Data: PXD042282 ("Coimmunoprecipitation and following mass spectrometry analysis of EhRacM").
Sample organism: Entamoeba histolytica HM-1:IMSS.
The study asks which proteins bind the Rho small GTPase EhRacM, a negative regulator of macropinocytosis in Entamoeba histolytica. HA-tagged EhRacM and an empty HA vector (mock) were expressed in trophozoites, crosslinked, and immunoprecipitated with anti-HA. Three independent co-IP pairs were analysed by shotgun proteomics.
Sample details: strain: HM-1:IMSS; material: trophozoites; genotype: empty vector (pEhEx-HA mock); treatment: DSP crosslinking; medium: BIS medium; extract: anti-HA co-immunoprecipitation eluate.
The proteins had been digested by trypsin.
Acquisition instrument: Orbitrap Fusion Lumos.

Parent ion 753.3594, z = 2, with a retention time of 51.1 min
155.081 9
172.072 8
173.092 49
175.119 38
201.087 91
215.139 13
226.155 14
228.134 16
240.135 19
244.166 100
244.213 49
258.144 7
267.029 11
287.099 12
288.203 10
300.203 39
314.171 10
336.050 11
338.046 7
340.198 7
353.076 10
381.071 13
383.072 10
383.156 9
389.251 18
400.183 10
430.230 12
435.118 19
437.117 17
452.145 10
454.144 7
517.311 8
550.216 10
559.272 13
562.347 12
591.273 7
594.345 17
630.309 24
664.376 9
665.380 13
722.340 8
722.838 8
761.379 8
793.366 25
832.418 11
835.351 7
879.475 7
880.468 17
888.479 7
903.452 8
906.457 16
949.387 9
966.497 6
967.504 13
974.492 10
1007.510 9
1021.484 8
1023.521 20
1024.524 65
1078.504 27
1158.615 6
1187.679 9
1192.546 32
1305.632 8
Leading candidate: AEINGDLYAEADPK (prob. 99%)
Molecular formula: C65H100N16O25; Mass error: -0.2 ppm; Bond coverage: 10 of 13; Precursor neutral mass: 1504.704 Da; Order taken from the database: A1-E2, A11-D12, P13-K14
Peak labels:
* 173.092 = a2
* 201.087 = b2
* 226.155 = y2-H2O
* 244.166 = y2
* 287.099 = internal NGD
* 314.171 = b3
* 400.183 = internal INGD
* 430.230 = y4
* 559.272 = y5
* 630.309 = y6
* 793.366 = y7
* 906.457 = y8
* 1021.484 = y9
* 1078.504 = y10
* 1192.546 = y11
* 1305.632 = y12